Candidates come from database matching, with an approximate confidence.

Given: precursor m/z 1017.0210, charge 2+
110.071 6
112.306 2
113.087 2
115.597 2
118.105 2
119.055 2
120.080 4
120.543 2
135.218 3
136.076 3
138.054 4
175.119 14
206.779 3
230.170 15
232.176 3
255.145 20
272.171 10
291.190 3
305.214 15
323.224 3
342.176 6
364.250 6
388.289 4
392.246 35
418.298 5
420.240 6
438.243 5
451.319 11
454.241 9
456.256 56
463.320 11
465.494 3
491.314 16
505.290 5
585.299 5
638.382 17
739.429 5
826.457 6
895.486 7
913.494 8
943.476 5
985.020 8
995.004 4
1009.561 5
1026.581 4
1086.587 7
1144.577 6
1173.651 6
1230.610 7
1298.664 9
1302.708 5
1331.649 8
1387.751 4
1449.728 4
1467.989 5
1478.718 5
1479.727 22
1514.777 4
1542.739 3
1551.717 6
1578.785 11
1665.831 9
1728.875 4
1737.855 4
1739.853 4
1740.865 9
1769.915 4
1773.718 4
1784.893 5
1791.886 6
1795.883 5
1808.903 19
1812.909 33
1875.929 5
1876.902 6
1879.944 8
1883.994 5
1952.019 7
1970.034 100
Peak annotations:
- F immonium, 120.080
- y(1), 175.119
- y(2)-NH3, 255.145
- y(2), 272.171
- whole tag, 305.214
- y(3)-NH3, 342.176
- a(1), 364.250
- b(1), 392.246
- y(4)-H2O, 438.243
- y(4), 456.256
- a(2), 463.320
- b(2), 491.314
- y(5), 585.299
- b(3), 638.382
- b(4), 739.429
- b(5), 826.457
- b(6)-H2O, 895.486
- b(6), 913.494
- p-CH4SO^2, 985.020
- b(7), 1026.581
- b(8), 1173.651
- y(11)-CH4SO, 1230.610
- y(12)-CH4SO, 1331.649
- y(13)-CH4SO, 1478.718
First choice: [+304.2071]-SVFTSSLFQM[+15.9949]EPSPR - 99%
PTMs: a TMTpro tag on the N-terminus and oxidation on M10
Calculated monoisotopic mass: 2032.0260 Da
Precursor mass error: +0.7 ppm
Bonds covered: 12 of 14
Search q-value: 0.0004
Protein: Rho GTPase-activating protein 31 (Arhgap31, A6X8Z5)
Protein positions: 452-466
Organism: Mus musculus
Observed mass: 2032.027 Da
Order taken from the database: Q9-M10, P12-S13

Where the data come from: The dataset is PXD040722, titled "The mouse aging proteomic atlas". The sample was obtained from Mus musculus. Experimental condition: strain: C57BL/6J; genotype: wild type; mixed in run: ages 6, 15, 24 and 30 months. The sample was digested using trypsin. The peptides were measured on Orbitrap Fusion Lumos.